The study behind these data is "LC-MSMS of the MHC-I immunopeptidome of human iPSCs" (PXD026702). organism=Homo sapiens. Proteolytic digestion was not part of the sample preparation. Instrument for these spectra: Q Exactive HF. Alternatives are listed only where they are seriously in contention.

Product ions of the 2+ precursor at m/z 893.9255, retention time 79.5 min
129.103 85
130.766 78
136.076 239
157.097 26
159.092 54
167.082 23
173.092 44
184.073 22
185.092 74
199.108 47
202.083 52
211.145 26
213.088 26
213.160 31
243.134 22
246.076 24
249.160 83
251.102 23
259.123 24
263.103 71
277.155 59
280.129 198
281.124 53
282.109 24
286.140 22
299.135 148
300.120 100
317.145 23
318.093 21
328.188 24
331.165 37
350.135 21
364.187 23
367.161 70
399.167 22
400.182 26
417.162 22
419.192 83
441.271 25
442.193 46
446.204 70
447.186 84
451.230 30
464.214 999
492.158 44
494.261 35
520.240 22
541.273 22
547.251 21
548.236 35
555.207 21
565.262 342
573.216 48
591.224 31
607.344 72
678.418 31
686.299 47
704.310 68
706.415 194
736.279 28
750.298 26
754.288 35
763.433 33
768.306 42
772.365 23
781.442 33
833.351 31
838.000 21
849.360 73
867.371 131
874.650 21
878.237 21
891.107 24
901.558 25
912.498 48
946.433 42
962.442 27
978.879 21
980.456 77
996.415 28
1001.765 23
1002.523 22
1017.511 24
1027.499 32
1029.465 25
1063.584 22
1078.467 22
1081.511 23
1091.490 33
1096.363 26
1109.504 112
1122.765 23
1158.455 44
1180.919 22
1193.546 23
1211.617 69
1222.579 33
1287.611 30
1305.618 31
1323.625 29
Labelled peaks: 280.129 -> y2 +NF, 367.161 -> y3 +S, 464.214 -> y4 +P, 565.262 -> y5 +T, 277.155 -> b2 +LY, 364.187 -> b3 +S, 768.306 -> b7, 867.371 -> b8 +V, 980.456 -> b9 +I, 1109.504 -> b10 +E, 1222.579 -> b11 +L, 1323.625 -> b12 +T, 263.103 -> y2-17, 350.135 -> y3-17, 446.204 -> y4-18, 447.186 -> y4-17, 547.251 -> y5-18, 548.236 -> y5-17, 1002.523 -> y9-17, 520.240 -> b5-18, 750.298 -> b7-18, 849.360 -> b8-18, 962.442 -> b9-18, 1091.490 -> b10-18, 1305.618 -> b12-18, 249.160 -> a2, 1081.511 -> a10, 157.097 -> internal PS-28, 167.082 -> internal PS-18, 184.073 -> internal SN-18, 185.092 -> internal PS, 199.108 -> internal TP, 202.083 -> internal SN, 213.160 -> internal VI, 243.134 -> internal IE, 251.102 -> internal YS, 281.124 -> internal PSN-18, 286.140 -> internal TPS, 299.135 -> internal PSN, 318.093 -> internal SDD, 328.188 -> internal DVI, 400.182 -> internal TPSN, 417.162 -> internal SDDV, 136.076 -> Y immonium
Matches:
1) LYSSSDDVIELTPSNF (99%)
Modified residues: none; Elemental formula: C79H119N17O30; Calculated monoisotopic mass: 1785.8309 Da; Matched intensity: 63%; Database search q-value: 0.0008; Protein: Protein disulfide-isomerase A6 (PDIA6, Q15084); Protein's organism: Homo sapiens